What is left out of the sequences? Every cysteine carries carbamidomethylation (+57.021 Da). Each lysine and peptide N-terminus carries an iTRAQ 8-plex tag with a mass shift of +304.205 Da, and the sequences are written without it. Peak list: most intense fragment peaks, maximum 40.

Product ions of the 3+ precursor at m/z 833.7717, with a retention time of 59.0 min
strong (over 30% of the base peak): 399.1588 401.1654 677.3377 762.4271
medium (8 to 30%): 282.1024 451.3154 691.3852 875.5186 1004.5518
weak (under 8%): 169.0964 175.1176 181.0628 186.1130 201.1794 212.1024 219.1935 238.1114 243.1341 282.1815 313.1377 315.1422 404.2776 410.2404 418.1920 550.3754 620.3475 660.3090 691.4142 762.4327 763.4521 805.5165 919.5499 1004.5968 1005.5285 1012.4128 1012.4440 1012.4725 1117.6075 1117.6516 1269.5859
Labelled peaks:
  175.1176 y1+
  677.3377 y6+
  1012.4440 y9+
  1269.5859 y12+
  404.2776 b1+
  620.3475 b3+
  691.3852 b4+
  762.4271 b5+
  875.5186 b6+
  1004.5518 b7+
  1117.6516 b8+
  660.3090 y6-NH3+
Call: VTDAAIELLGSLGYDPNYGAR (prob. 99%)
Formula: C104[13C]7H175N28[15N]O36 | Matched intensity: 35% | Cleavages seen: 11 of 20

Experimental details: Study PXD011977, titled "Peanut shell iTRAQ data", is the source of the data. The sample comes from Arachis hypogaea. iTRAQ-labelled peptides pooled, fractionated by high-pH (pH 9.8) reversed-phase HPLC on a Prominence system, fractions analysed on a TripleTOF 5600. Conditions of this sample: run type: fraction series; material: shell; extract: high-pH reversed-phase peptide fraction; itraq channels: mixed treatment conditions. The peptides come from proteins digested with trypsin. The experiment used TripleTOF 5600 as its mass spectrometer.